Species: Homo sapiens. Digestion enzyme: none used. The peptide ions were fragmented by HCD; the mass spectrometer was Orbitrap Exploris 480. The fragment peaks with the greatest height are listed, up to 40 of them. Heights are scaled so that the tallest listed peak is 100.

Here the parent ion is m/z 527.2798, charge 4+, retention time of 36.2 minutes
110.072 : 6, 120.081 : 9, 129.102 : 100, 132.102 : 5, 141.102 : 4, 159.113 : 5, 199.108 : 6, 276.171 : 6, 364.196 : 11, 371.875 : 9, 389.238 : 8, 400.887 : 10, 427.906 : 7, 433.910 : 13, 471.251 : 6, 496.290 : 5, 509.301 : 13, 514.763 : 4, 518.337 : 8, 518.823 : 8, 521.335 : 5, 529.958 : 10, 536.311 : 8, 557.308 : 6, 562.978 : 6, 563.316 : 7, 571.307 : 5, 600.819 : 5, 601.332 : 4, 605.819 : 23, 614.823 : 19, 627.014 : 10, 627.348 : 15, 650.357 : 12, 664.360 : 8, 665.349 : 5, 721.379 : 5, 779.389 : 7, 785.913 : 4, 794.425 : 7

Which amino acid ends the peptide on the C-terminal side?
That is leucine or isoleucine (L/I).

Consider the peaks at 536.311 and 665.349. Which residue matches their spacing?
The residue matching the gap of 129.038 is glutamate (E), residue mass 129.043.

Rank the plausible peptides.
ARQEGRKDSLSVNEFKEL 0.99

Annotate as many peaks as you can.
132.10  y1+
389.24  y3+
536.31  y4+
665.35  y5+
779.39  y6+
471.25  b8++
514.76  b9++
571.31  b10++
614.82  b11++
664.36  b12++
721.38  b13++
785.91  b14++
605.82  b11-H2O++
120.08  immonium F

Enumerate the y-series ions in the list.
y1, y3, y4, y5 and y6.

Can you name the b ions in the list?
b8, b9, b10, b11, b12, b13 and b14.